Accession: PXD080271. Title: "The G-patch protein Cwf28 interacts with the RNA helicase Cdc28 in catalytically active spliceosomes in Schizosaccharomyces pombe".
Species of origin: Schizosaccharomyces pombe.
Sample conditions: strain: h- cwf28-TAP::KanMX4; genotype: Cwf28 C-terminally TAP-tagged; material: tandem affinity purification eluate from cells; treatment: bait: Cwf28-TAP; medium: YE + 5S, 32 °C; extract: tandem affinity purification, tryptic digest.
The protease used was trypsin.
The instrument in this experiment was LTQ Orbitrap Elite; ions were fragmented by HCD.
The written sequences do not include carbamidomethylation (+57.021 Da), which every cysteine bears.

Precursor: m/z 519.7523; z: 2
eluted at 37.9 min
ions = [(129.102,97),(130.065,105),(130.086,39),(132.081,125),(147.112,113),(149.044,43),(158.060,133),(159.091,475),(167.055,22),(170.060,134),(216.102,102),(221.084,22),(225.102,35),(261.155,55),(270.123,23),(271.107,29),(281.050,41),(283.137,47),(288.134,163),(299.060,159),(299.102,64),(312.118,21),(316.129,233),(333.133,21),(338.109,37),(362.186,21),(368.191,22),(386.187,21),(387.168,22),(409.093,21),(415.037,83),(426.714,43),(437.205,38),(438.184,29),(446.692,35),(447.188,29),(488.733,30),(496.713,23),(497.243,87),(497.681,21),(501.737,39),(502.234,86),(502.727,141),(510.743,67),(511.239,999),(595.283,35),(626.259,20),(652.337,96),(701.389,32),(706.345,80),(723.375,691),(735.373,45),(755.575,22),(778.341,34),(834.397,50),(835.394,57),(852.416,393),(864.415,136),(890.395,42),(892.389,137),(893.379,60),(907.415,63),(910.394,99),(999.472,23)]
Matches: none found
Neutral mass: 1037.490 Da